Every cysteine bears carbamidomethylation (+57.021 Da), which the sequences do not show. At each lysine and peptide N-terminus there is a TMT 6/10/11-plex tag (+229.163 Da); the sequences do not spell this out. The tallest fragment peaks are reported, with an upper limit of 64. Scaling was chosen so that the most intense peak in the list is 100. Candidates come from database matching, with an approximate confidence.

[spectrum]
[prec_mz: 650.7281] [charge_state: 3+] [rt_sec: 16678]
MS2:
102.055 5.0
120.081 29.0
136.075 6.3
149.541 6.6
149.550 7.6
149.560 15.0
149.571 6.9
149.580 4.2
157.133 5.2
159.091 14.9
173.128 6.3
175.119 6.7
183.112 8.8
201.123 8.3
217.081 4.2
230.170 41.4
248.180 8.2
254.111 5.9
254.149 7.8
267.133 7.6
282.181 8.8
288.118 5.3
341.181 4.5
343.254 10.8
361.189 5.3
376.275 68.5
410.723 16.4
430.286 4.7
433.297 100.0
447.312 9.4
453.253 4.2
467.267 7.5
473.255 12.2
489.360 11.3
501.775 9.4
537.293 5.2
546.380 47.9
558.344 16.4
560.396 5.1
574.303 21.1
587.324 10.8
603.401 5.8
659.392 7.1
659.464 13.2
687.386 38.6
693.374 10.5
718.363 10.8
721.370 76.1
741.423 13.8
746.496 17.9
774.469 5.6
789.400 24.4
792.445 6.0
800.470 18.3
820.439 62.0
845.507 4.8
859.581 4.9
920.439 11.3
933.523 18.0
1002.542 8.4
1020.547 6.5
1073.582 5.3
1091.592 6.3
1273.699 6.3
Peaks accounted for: [(376.275, "y1"), (433.297, "y2"), (546.380, "y3"), (659.464, "y4"), (746.496, "y5"), (859.581, "y6"), (473.255, "b3"), (574.303, "b4"), (721.370, "b5"), (820.439, "b6"), (933.523, "b7"), (1020.547, "b8"), (1091.592, "b9"), (1002.542, "b8-H2O"), (1073.582, "b9-H2O"), (1273.699, "b11-H2O"), (693.374, "a5"), (792.445, "a6"), (173.128, "LS-CO internal"), (183.112, "LS-H2O internal"), (201.123, "LS internal"), (217.081, "DT internal"), (120.081, "Imm-F"), (230.170, "cleaved tag")]
Best hit: AGDTFVLSAISILGK
Est. probability: 0.99
Modified residues: only the fixed ones
Explained intensity: 61%
Bond coverage: 12 of 14
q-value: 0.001
Residues the ladder does not order: A1-D3

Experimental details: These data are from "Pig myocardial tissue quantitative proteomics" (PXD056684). Organism(s): Sus scrofa domesticus. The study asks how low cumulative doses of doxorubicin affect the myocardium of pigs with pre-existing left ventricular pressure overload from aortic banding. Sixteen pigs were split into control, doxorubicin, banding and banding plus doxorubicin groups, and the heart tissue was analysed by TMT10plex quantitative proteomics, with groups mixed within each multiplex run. The sample: strain: Large White; material: myocardial tissue. Digest: trypsin. Acquisition: HCD on Orbitrap Fusion.